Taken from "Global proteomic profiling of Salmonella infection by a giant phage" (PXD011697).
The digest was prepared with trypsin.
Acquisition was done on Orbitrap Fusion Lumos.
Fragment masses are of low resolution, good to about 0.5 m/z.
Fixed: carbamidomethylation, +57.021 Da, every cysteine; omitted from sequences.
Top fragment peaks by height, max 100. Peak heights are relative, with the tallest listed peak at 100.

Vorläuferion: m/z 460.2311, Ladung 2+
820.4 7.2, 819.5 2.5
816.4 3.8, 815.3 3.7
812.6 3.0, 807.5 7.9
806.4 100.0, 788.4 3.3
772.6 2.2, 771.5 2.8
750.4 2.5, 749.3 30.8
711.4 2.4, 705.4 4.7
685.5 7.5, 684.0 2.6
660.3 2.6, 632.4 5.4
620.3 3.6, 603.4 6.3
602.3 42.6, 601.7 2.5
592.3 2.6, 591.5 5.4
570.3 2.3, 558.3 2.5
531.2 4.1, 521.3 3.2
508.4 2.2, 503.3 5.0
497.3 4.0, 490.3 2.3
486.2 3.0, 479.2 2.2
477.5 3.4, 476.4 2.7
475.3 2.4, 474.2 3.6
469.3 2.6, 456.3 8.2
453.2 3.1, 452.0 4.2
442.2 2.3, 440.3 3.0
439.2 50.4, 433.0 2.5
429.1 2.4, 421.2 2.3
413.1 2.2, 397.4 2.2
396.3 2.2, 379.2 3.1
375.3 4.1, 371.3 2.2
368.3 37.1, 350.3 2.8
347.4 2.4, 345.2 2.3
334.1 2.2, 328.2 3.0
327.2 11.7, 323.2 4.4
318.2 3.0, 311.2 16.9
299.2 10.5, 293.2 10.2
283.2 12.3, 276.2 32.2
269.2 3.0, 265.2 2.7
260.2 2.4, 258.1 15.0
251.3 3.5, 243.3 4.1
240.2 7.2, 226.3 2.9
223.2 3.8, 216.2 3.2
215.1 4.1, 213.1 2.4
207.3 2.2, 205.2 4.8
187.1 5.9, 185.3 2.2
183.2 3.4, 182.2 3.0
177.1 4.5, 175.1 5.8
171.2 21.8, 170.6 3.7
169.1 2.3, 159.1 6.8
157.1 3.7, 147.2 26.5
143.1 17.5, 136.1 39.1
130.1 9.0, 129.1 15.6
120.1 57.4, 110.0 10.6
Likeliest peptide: LGFYYEK (prob. 99%)
Theoretical neutral mass: 918.4487 Da; Bonds covered: 6 of 6; Neutral mass: 918.448 Da; Order not shown by the fragments: none
Ions assigned:
ion	m/z
imm F	120.1
y1-H2O	129.1
imm Y	136.1
a2	143.1
y1	147.2
b2	171.2
y2	276.2
b3	318.2
y3-H2O	421.2
y3	439.2
y3 isotope	440.3
y4	602.3
y4 isotope	603.4
y5	749.3
y5 isotope	750.4
y6-H2O	788.4
y6	806.4
y6 isotope	807.5